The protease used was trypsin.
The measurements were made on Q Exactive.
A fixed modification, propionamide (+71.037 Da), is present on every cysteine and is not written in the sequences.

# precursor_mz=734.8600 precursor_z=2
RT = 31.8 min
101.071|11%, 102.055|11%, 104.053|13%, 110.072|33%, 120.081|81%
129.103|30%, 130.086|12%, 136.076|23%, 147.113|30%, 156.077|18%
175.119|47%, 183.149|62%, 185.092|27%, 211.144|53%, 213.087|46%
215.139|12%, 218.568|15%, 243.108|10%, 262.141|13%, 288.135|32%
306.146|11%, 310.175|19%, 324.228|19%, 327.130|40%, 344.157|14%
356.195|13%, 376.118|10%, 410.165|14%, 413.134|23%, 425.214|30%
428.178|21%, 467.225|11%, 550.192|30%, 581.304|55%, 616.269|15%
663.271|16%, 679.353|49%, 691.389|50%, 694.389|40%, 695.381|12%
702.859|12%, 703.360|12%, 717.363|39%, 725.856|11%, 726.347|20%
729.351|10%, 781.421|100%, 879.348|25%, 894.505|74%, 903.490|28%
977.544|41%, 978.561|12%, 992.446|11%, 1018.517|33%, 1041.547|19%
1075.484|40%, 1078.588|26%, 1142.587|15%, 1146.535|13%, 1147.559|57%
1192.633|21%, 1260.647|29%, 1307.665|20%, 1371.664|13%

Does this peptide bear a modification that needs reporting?
Yes, the peptide carries oxidation on M5.

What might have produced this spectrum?
- PDNTM(ox)LSLGVSYR [99%]

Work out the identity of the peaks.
[(104.053, "immonium M"), (136.076, "immonium Y"), (175.119, "y1"), (185.092, "a2"), (213.087, "b2"), (327.130, "b3"), (410.165, "b4-H2O"), (425.214, "y3"), (428.178, "b4"), (581.304, "y5"), (694.389, "y6"), (702.859, "precursor-CH4SO²⁺"), (703.360, "precursor-CH4SO²⁺ iso1"), (725.856, "precursor-H2O²⁺"), (726.347, "precursor-NH3²⁺"), (781.421, "y7"), (894.505, "y8"), (977.544, "y9-CH4SO"), (1041.547, "y9"), (1078.588, "y10-CH4SO"), (1142.587, "y10"), (1192.633, "y11-CH4SO"), (1307.665, "y12-CH4SO"), (1371.664, "y12")]

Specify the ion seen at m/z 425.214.
m/z 425.214 represents y3, namely the last 3 residues (SYR), charge 1+.

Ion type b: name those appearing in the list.
b2, b3 and b4.

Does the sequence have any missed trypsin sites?
None were missed.